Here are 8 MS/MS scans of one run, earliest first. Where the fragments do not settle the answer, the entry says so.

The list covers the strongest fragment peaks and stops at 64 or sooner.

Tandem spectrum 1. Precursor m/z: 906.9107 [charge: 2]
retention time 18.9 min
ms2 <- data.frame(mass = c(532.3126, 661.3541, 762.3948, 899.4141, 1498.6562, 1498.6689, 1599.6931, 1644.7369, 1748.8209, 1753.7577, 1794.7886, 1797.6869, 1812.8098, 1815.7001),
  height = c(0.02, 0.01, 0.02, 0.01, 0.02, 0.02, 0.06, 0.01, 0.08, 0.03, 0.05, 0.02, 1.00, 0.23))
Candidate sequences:
1. NVTSNC[Carbamidomethyl]M[Oxidation]DITEKQEK: 0.90
Matched peaks: 532.3126 [y4]; 661.3541 [y5]; 762.3948 [y6]; 1498.6562 [y12]; 1599.6931 [y13]; 1812.8098 [precursor]

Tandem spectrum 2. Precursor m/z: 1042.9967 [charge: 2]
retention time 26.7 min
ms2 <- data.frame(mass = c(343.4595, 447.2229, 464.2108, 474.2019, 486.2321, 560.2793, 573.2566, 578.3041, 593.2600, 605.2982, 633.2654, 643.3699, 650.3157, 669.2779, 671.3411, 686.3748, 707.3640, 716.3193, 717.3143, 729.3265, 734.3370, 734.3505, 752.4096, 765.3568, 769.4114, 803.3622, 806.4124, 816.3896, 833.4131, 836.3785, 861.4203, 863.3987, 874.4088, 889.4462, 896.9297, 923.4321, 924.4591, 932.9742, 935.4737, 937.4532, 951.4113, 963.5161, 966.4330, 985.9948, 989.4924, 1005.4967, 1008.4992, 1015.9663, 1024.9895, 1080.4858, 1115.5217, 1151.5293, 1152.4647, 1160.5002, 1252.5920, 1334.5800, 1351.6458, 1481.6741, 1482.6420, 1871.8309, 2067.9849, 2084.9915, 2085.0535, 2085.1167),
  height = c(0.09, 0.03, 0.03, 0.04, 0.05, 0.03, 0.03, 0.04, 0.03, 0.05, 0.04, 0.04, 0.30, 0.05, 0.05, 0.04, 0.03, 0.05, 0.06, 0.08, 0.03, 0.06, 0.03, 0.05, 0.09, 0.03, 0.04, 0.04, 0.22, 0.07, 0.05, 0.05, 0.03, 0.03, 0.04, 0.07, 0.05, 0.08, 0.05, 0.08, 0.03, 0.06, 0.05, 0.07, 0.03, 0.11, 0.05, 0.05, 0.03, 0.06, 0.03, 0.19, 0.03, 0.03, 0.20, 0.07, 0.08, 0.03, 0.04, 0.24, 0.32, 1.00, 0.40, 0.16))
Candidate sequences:
1. VIM[Oxidation]SGTEVTAGTTGNPNYEK: 0.90
Matched peaks: 447.2229 [b4]; 486.2321 [b5-H2O]; 605.2982 [b6]; 650.3157 [y5]; 716.3193 [b7-H2O]; 734.3370 [b7]; 769.4114 [b8-CH4SO]; 803.3622 [y7-H2O]; 833.4131 [b8]; 863.3987 [y17++]; 1005.4967 [b10]; 1080.4858 [y10]; 1151.5293 [y11]; 1252.5920 [y12]; 1351.6458 [y13]

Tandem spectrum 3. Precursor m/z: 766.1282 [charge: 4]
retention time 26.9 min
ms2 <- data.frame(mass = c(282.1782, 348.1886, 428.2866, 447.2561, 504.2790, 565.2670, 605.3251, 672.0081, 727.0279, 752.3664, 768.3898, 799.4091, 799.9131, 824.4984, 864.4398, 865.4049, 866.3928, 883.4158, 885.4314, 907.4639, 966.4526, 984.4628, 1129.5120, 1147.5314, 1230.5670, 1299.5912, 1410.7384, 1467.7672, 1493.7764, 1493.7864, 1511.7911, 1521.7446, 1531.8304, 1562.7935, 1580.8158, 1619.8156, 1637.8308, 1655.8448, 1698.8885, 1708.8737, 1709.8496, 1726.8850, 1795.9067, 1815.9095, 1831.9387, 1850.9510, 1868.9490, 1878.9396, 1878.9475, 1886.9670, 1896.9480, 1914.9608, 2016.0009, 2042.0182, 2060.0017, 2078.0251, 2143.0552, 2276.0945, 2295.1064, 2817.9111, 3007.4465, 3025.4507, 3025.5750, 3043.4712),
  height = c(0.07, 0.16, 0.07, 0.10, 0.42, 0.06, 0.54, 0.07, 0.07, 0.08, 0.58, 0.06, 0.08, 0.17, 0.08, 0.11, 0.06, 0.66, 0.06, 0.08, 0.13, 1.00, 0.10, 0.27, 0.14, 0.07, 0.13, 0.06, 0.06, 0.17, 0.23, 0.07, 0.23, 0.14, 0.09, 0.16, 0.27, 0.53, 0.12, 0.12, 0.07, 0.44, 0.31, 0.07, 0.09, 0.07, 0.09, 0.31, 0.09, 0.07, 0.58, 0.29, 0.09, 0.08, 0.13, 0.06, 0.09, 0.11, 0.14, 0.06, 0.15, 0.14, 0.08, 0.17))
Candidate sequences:
1. VTVKPNGKPVM[Oxidation]ENTSGASTYTDYTGVNSK: 0.99
Matched peaks: 282.1782 [b3-H2O]; 348.1886 [y3]; 428.2866 [b4]; 447.2561 [y4]; 504.2790 [y5]; 565.2670 [y10-H2O++]; 605.3251 [y6]; 727.0279 [b21+++]; 768.3898 [y7]; 799.9131 [b15++]; 824.4984 [b8]; 865.4049 [y8-H2O]; 866.3928 [y8-NH3]; 883.4158 [y8]; 907.4639 [b18++]; 966.4526 [y9-H2O]; 984.4628 [y9]; 1129.5120 [y10-H2O]; 1147.5314 [y10]; 1230.5670 [y11-H2O]; 1410.7384 [b13]; 1493.7764 [b14-H2O]; 1511.7911 [b14]; 1580.8158 [b15-H2O]; 1637.8308 [b16-H2O]; 1655.8448 [b16]; 1698.8885 [a17]; 1708.8737 [b17-H2O]; 1709.8496 [b17-NH3]; 1726.8850 [b17]; 1795.9067 [b18-H2O]; 1850.9510 [b19-CH4SO]; 1886.9670 [a19]; 1896.9480 [b19-H2O]; 1914.9608 [b19]; 2060.0017 [b20-H2O]; 2078.0251 [b20]; 2276.0945 [b22-H2O]

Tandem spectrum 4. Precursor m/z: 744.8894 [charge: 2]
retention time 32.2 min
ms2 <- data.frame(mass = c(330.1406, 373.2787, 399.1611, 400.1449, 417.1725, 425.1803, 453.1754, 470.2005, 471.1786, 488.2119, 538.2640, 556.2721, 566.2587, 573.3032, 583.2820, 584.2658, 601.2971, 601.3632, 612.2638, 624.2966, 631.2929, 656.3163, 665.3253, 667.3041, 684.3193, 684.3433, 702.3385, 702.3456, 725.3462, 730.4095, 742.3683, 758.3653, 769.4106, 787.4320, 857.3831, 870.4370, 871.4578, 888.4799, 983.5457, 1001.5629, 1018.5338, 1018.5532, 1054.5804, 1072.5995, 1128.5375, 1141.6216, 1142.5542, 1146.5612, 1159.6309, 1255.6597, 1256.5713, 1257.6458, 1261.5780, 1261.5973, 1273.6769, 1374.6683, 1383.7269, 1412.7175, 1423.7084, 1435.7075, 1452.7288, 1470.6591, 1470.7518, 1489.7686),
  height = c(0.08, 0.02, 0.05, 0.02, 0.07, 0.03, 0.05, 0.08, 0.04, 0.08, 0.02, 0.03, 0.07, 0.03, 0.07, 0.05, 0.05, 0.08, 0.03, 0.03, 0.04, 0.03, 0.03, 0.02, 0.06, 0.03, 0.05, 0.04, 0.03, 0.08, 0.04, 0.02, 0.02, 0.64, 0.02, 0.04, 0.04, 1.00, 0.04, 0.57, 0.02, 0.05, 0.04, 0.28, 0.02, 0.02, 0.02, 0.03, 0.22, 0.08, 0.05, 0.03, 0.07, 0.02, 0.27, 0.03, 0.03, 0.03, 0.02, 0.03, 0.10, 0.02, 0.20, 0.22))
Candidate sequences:
1. SQNSALTGENNLLK: 0.99
Matched peaks: 330.1406 [b3]; 373.2787 [y3]; 399.1611 [b4-H2O]; 400.1449 [b4-NH3]; 417.1725 [b4]; 470.2005 [b5-H2O]; 471.1786 [b5-NH3]; 488.2119 [b5]; 573.3032 [a6]; 583.2820 [b6-H2O]; 584.2658 [b6-NH3]; 601.2971 [b6]; 601.3632 [y5]; 702.3385 [b7]; 730.4095 [y6]; 787.4320 [y7]; 871.4578 [y8-NH3]; 888.4799 [y8]; 983.5457 [y9-H2O]; 1001.5629 [y9]; 1054.5804 [y10-H2O]; 1072.5995 [y10]; 1141.6216 [y11-H2O]; 1159.6309 [y11]; 1255.6597 [y12-H2O]; 1273.6769 [y12]; 1383.7269 [y13-H2O]

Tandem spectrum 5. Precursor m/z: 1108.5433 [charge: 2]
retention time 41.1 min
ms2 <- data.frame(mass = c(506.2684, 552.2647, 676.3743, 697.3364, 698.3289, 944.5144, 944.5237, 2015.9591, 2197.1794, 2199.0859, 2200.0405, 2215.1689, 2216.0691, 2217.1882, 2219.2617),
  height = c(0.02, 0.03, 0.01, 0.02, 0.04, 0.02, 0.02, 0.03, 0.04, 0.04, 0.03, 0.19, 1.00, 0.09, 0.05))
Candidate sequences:
1. SLHTMQPMDDATLVGIASNSK: 0.60
Matched peaks: 552.2647 [b5-H2O]; 676.3743 [y7]; 698.3289 [b6]; 2015.9591 [y19]; 2216.0691 [precursor]

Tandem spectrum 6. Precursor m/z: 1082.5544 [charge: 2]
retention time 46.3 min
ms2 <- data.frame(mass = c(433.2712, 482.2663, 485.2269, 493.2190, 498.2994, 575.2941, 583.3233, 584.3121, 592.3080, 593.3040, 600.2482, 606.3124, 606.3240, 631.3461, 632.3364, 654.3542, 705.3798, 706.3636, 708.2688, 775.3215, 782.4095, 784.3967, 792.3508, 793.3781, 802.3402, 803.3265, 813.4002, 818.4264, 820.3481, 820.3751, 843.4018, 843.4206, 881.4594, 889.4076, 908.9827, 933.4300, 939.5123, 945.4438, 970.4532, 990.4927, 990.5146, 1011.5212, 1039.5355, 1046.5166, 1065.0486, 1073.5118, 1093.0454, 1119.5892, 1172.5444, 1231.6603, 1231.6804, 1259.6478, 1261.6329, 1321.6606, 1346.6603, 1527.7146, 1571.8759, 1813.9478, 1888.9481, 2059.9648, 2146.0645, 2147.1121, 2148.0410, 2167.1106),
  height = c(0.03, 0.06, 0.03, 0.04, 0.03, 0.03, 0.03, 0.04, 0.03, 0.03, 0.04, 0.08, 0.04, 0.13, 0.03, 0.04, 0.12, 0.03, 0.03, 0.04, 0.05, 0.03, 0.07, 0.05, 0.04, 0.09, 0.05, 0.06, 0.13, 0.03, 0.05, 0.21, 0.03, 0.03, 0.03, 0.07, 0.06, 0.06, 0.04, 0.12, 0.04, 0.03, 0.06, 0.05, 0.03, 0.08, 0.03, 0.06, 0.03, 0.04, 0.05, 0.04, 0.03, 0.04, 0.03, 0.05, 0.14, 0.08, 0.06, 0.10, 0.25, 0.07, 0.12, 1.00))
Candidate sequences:
1. FSDNENLIIKFPDAEGNIK: 0.90
Matched peaks: 631.3461 [y6]; 792.3508 [a7]; 802.3402 [b7-H2O]; 803.3265 [b7-NH3]; 820.3481 [b7]; 843.4206 [y8]; 933.4300 [b8]; 990.4927 [y9]; 1046.5166 [b9]; 1231.6603 [y11]; 1571.8759 [y14]
Likely co-fragmented peptide: IYTDLVNSGYTGVQATYTAK (2+), giving 606.3124 [b5]; 705.3798 [b6]; 782.4095 [y7]; 1039.5355 [y10]; 1346.6603 [y13]

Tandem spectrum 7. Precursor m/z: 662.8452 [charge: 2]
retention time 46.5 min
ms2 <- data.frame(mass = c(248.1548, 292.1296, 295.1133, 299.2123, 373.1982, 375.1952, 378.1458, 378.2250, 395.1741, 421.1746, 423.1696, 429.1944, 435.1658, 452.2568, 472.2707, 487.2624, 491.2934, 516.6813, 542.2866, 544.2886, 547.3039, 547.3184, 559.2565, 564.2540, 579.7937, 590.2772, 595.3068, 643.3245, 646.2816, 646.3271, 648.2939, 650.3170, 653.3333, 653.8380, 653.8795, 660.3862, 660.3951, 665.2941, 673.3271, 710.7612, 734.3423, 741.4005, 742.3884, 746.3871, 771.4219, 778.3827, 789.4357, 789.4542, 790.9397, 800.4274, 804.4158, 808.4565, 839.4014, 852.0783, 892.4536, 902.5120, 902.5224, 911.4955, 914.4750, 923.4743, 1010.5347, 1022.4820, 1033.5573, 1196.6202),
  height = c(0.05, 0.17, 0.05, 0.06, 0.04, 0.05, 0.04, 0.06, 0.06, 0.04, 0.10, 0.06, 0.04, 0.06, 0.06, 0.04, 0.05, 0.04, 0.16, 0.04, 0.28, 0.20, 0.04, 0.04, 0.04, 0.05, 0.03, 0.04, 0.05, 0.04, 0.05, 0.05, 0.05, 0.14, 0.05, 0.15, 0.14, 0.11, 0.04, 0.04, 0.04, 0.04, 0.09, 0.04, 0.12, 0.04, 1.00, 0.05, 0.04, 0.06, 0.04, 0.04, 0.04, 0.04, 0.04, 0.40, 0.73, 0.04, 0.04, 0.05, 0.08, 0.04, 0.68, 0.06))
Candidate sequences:
1. GAYMIEIGEITK: 0.99
Matched peaks: 292.1296 [b3]; 295.1133 [int YM]; 395.1741 [a4]; 423.1696 [b4]; 472.2707 [y4-H2O]; 487.2624 [int MIEI]; 547.3039 [y5]; 653.8380 [precursor-H2O++]; 660.3951 [y6]; 665.2941 [b6]; 771.4219 [y7-H2O]; 778.3827 [b7]; 789.4357 [y7]; 902.5224 [y8]; 1033.5573 [y9]; 1196.6202 [y10]

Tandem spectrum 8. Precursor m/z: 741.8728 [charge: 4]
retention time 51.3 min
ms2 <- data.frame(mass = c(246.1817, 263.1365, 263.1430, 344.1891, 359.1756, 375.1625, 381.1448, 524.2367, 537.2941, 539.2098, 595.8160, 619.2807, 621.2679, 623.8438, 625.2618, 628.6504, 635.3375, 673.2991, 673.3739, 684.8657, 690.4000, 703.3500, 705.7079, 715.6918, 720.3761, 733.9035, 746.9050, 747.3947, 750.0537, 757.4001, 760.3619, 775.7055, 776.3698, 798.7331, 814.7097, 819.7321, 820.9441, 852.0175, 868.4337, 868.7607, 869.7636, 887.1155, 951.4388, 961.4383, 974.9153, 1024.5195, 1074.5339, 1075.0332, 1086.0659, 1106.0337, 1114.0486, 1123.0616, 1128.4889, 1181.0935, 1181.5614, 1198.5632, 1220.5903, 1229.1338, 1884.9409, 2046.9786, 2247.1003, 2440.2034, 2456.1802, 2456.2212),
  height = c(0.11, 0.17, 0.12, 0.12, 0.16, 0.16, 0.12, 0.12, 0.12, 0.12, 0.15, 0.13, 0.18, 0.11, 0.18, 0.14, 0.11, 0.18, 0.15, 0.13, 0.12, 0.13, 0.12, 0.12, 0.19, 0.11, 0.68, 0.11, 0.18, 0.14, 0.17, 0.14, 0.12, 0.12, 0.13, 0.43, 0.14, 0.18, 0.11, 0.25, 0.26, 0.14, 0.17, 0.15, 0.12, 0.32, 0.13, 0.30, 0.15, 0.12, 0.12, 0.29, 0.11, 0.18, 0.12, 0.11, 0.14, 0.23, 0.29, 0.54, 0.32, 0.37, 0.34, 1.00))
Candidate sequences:
1. YVVFPNPTYDEFFVGNIDKSKEEVK: 0.90
Matched peaks: 246.1817 [y2]; 263.1365 [b2]; 359.1756 [int FPN]; 623.8438 [y11++]; 628.6504 [y16+++]; 673.3739 [y12++]; 703.3500 [b6-NH3]; 720.3761 [b6]; 746.9050 [y13++]; 868.4337 [y22+++]; 868.7607 [y22+++ iso1]; 1074.5339 [y18++]; 1075.0332 [y18++ iso1]; 1114.0486 [y19-H2O++]; 1123.0616 [y19++]; 2046.9786 [y17]; 2456.1802 [y21]

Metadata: Organism(s): Chryseobacterium nematophagum. Digestion enzyme: trypsin. Measured on timsTOF HT.